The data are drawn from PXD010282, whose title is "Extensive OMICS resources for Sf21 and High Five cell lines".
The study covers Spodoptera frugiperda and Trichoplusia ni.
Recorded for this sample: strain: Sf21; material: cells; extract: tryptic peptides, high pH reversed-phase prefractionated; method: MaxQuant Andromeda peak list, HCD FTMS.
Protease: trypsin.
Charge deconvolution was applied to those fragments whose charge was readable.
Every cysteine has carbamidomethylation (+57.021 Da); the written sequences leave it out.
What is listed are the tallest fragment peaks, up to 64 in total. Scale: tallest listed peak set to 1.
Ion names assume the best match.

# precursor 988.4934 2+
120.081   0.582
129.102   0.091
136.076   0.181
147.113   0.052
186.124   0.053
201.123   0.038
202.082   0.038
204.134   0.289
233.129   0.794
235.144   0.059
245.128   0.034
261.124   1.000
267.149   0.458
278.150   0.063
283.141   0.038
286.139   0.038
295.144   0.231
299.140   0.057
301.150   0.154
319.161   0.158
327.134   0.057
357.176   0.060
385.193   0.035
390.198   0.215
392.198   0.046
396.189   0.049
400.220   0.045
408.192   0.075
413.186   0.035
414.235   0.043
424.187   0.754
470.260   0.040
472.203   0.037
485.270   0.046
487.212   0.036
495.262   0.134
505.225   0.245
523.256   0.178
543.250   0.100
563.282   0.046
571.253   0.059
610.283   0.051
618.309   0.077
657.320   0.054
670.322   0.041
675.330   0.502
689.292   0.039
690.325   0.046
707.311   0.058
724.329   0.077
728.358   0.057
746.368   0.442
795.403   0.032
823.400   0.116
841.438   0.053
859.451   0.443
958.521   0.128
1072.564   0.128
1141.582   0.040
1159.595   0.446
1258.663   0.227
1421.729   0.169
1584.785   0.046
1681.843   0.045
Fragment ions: 120.081: imm. F; 129.102: y(1)-H2O+; 136.076: imm. Y; 147.113: y(1)+; 186.124: y(2)-H2O+; 202.082: internal-SN; 204.134: y(2)+; 233.129: internal-PY-CO; 245.128: internal-FP; 261.124: internal-PY; 267.149: a(2)+; 286.139: internal-GLD; 295.144: b(2)+; 299.140: internal-YY-CO; 301.150: y(3)-H2O+; 319.161: y(3)+; 327.134: internal-YY; 357.176: internal-AGLD; 390.198: y(4)+; 392.198: b(3)+; 400.220: internal-VSNV; 408.192: internal-FPY; 414.235: internal-SNVL; 424.187: internal-PYY; 487.212: y(5)-H2O+; 505.225: y(5)+; 523.256: internal-PYYV; 571.253: internal-FPYY; 610.283: internal-PYYVS; 618.309: y(6)+; 657.320: y(7)-H2O+; 675.330: y(7)+; 724.329: internal-PYYVSN; 728.358: y(8)-H2O+; 746.368: y(8)+; 859.451: y(9)+; 958.521: y(10)+; 1072.564: y(11)+; 1141.582: y(12)-H2O+; 1159.595: y(12)+; 1258.663: y(13)+; 1421.729: y(14)+; 1584.785: y(15)+; 1681.843: y(16)+
Ranking:
#1 FFPYYVSNVLAGLDADGK (firm, 99%)
Mods: none | Elemental formula: C94H134N20O27 | Mass error: -0.2 ppm | Intensity explained: 89% | Cleavages seen: 16 of 17 | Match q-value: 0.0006 | Measured neutral mass: 1974.972 Da